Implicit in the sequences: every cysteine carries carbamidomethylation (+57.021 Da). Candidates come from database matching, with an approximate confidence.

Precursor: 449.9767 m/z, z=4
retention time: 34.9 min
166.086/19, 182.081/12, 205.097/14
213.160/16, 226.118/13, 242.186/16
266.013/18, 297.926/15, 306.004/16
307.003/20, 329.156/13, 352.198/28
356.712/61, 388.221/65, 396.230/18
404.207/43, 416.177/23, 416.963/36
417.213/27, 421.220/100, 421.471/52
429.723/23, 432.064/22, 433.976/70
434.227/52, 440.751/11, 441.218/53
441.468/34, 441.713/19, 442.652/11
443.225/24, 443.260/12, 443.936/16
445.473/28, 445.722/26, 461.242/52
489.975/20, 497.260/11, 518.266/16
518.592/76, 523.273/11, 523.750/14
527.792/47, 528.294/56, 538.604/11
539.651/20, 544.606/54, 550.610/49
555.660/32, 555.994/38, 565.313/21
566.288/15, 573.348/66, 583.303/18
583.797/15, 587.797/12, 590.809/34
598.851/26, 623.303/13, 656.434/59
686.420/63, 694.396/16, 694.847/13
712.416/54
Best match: DKGDVERM(+15.99)VKEAEKF (0.60)
Ion assignments:
* 166.086 = y1+
* 623.303 = y5+
* 461.242 = y11+++
* 518.592 = y13+++
* 421.220 = y14++++
* 416.177 = b4+
* 523.750 = b9++
* 587.797 = b10++
* 544.606 = b14+++
* 226.118 = b2-H2O+
* 433.976 = p-CH4SO++++
* 445.473 = p-H2O++++
* 445.722 = p-NH3++++
* 421.471 = y14++++ M+1
* 434.227 = p-CH4SO++++ M+1

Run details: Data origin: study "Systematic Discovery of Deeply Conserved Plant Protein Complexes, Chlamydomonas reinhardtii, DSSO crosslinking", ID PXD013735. Material from Chlamydomonas reinhardtii was analysed. Recorded for this sample: run type: fraction series; strain: UTEX 90; material: whole-cell native extract; treatment: DSSO crosslinking (0.5 mM, 1 hour); extract: size exclusion chromatography fraction of native extract; fraction: SEC fraction 14. The digest was prepared with chymotrypsin. The spectra come from Orbitrap Fusion Lumos, and fragmentation was by CID.